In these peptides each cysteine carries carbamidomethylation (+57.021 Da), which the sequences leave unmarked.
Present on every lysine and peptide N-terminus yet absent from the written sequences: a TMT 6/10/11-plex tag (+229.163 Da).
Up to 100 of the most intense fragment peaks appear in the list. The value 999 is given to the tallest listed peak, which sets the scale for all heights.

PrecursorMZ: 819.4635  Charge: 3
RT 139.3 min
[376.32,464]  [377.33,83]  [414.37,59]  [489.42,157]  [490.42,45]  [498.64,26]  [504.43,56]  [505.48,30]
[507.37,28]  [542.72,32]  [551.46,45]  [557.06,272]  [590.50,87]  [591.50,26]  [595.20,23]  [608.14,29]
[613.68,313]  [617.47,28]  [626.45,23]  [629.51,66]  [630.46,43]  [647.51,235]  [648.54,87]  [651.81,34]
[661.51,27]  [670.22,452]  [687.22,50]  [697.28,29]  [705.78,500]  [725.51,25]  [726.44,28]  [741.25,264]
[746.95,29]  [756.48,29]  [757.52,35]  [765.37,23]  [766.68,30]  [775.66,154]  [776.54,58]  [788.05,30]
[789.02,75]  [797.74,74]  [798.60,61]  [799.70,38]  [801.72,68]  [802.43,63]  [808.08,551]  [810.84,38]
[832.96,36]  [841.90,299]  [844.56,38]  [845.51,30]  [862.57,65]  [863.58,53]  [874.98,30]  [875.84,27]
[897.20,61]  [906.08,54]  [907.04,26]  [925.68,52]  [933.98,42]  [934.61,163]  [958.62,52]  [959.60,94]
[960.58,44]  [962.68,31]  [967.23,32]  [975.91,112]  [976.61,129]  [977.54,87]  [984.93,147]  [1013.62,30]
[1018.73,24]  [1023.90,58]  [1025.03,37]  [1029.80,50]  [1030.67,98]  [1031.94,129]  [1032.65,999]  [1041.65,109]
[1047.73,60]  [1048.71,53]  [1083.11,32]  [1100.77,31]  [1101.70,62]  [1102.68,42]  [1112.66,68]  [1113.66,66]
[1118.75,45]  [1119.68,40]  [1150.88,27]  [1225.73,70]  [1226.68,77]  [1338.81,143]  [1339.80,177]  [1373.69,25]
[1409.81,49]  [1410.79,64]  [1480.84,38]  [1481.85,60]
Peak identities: 376.32 (y1) | 377.33 (y1 13C) | 414.37 (b2) | 489.42 (y2) | 490.42 (y2 13C) | 557.06 (b9++) | 590.50 (y3) | 591.50 (y3 13C) | 613.68 (b10++) | 626.45 (b4) | 629.51 (y4-H2O) | 647.51 (y4) | 648.54 (y4 13C) | 670.22 (b11++) | 705.78 (b12++) | 741.25 (b13++) | 757.52 (y5-H2O) | 775.66 (y5) | 776.54 (y5 13C) | 841.90 (b15++) | 844.56 (y6-H2O) | 862.57 (y6) | 958.62 (y7-H2O) | 959.60 (y7-NH3) | 960.58 (y7-NH3 13C) | 976.61 (y7) | 977.54 (y7 13C) | 984.93 (b18++) | 1030.67 (y8-NH3) | 1047.73 (y8) | 1101.70 (y9-NH3) | 1102.68 (y9-NH3 13C) | 1112.66 (b9) | 1118.75 (y9) | 1119.68 (y9 13C) | 1225.73 (b10) | 1338.81 (b11) | 1409.81 (b12) | 1480.84 (b13)
Peptide call: ALPDGESNVLIAANSQGTIK
Confidence in the match: 99%
Modified residues: only the fixed ones | Formula: C101[13C]8H184N26[15N]2O35 | Theoretical neutral mass: 2455.3688 Da | Bond coverage: 13 of 19 | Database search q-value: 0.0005 | Protein: E3 ubiquitin-protein ligase COP1 (COP1, Q8NHY2) | Stretches of unproven order: A1-L2, P3-D4, G5-V9

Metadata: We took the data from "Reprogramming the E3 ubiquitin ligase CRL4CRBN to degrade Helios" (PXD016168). Sample: Homo sapiens. The proteins underwent trypsin digestion. The instrument was Orbitrap Fusion Lumos, and the fragmentation method was CID. Fragment m/z values are accurate only to about 0.5.